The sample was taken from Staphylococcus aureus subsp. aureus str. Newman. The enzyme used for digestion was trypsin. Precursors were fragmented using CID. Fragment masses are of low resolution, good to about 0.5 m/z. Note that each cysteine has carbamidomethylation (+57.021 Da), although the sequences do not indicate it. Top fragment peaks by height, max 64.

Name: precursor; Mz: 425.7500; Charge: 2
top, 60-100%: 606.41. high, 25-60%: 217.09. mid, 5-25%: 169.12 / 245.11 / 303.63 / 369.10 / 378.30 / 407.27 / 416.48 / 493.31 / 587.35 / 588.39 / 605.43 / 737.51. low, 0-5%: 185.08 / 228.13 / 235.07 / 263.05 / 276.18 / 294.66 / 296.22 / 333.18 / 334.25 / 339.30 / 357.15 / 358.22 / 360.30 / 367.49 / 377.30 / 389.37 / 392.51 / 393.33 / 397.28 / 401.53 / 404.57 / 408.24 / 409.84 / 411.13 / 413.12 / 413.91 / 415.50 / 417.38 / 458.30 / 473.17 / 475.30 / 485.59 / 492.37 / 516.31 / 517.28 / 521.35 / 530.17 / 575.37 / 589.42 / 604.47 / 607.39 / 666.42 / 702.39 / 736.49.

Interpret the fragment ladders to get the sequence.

From precursor m/z 425.7500 and charge 2+, the neutral mass comes to 849.485 Da.

y ions, from the C-terminus, starting at water plus a proton (19.018):
y? 185.08: +166.06 = a stretch that the mass alone does not identify
y? 378.30: +193.22 = a stretch that the mass alone does not identify
y? 493.31: +115.01 = D
y? 606.41: +113.10 = L/I
y? 737.51: +131.10 = M
From the end of the y ladder to the whole peptide (MH+): 112.98 = L/I

b-ion ladder, read starting at the N-terminus, from a single proton (1.007):
b2 245.11: +244.10 = a gap that could be D + E, or F + P, or L/I + M, or M(+15.99) + P
b3 358.22: +113.11 = L/I
b4 473.17: +114.95 = D
Last b ion to MH+ minus water: 359.31 = a stretch that the mass alone does not identify

Sequence with mass gaps: LMLD(193.22 Da)(166.06 Da). Leu and Ile weigh the same, so both are written L.

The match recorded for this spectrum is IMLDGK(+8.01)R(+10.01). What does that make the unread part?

GK(+8.01) weighs 193.131, for the gap of 193.22.
R(+10.01) weighs 166.109, for the gap of 166.06.
Whole peptide: calculated 849.486 Da, measured 849.485.

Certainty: almost certain
Explained peaks: y(5) at 606.41; a(2) at 217.09; y(6)++ at 369.10; y(4) at 493.31; b(2) at 245.11; y(6) at 737.51; y(5)++ at 303.63; y(3) at 378.30; b(4) at 473.17; y(1) at 185.08; b(3) at 358.22; y(5) isotope at 607.39